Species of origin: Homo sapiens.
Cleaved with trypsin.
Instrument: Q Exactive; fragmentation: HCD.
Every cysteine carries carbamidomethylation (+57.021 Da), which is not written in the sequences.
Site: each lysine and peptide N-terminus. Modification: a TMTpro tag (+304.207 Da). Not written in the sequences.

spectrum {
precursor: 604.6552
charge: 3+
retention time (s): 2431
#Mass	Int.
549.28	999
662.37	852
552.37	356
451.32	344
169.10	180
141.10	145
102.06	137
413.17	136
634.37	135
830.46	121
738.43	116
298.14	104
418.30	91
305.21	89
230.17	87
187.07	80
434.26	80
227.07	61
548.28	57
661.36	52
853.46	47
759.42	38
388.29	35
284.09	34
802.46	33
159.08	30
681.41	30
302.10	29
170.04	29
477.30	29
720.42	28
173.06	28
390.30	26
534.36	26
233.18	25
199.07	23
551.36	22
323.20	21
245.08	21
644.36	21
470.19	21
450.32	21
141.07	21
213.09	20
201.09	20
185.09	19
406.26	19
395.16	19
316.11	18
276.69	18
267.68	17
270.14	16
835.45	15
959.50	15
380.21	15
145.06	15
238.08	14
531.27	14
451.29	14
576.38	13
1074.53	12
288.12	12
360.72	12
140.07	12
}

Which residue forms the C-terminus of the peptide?
The residue is lysine (K).

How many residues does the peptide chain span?
Residue count: 11.

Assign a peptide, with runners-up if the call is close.
EDLPAEN[Deamidated]GETK
Certainty: confident

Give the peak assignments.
{"y1 +K": 451.32, "y2 +T": 552.37, "y2^2": 276.69, "y3 +E": 681.41, "y4 +G": 738.43, "y5 +N[Deamidated]": 853.46, "b1 +E": 434.26, "b2 +D": 549.28, "b3 +L": 662.37, "b4 +P": 759.42, "b5 +A": 830.46, "b6 +E": 959.50, "b7 +N[Deamidated]": 1074.53, "y2-18": 534.36, "y2-18^2": 267.68, "y4-18": 720.42, "y4-18^2": 360.72, "y5-18": 835.45, "b2-18": 531.27, "b3-18": 644.36, "a1": 406.26, "a3": 634.37, "a5": 802.46, "int PA-28": 141.10, "int N[Deamidated]G-28": 145.06, "int GE-28": 159.08, "int PA": 169.10, "int N[Deamidated]G": 173.06, "int GE": 187.07, "int AE": 201.09, "int EN[Deamidated]-18": 227.07, "int EN[Deamidated]": 245.08, "int EN[Deamidated]G-18": 284.09, "int GET": 288.12, "int PAE": 298.14, "int EN[Deamidated]G": 302.10, "int AEN[Deamidated]": 316.11, "int PAEN[Deamidated]": 413.17, "int PAEN[Deamidated]G": 470.19, "immonium E": 102.06, "tag ion": 305.21}

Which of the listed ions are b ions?
b1, b2, b3, b4, b5, b6 and b7.

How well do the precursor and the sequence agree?
With a calculated m/z of 604.6555, the error comes to -0.4 ppm.

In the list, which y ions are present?
y1, y2, y3, y4 and y5.